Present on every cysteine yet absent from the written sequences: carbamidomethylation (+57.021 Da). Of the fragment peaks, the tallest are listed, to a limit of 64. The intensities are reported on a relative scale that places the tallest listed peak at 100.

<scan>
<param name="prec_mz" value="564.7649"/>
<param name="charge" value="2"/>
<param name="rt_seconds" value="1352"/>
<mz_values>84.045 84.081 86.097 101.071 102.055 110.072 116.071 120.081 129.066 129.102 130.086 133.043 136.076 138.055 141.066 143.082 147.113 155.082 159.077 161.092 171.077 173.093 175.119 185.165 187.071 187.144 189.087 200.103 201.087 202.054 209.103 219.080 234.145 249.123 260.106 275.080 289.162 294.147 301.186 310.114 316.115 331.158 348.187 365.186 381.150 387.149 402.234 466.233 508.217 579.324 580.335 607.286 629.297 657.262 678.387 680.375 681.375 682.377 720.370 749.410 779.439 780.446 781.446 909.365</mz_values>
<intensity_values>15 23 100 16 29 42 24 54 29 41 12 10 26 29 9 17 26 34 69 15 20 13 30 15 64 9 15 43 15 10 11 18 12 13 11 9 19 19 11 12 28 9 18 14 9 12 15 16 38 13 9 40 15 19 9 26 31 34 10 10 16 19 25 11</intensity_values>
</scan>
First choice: DAEALYTAM(ox)K (confidence 99%)
PTMs: oxidation on M9; Molecular formula: C48H77N11O18S; Calculated monoisotopic mass: 1127.5169 Da; Bonds covered: 8 of 9; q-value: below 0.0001; Source protein: Annexin (ANXA6, A0ABI7Y8N5); Species: Felis catus; Neutral mass: 1127.515 Da; Order not shown by the fragments: D1-A2
Annotation: 84.045 -> immonium E-H2O, 84.081 -> immonium K-NH3, 86.097 -> immonium L/I, 102.055 -> immonium E, 129.102 -> y1-H2O, 130.086 -> y1-NH3, 136.076 -> immonium Y, 147.113 -> y1, 159.077 -> a2, 187.071 -> b2, 294.147 -> y2, 301.186 -> y3-CH4SO, 316.115 -> b3, 365.186 -> y3, 387.149 -> b4, 402.234 -> y4-CH4SO, 466.233 -> y4, 629.297 -> y5, 678.387 -> y6-CH4SO
Probable co-eluting peptide: GAAM(ox)VTAVAYR, charge 2, m/z 563.29; its peaks: 129.066 -> b2, 175.119 -> y1, 200.103 -> b3, 579.324 -> y5, 680.375 -> y6, 779.439 -> y7

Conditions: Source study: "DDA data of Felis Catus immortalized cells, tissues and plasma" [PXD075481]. Taxonomy: Felis catus. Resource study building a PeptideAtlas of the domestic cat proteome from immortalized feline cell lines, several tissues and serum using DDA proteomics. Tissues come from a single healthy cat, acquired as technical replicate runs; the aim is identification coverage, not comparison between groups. Sample conditions: material: brain tissue; health: healthy. Digestion: trypsin. Which instrument and fragmentation? Q Exactive HF and HCD.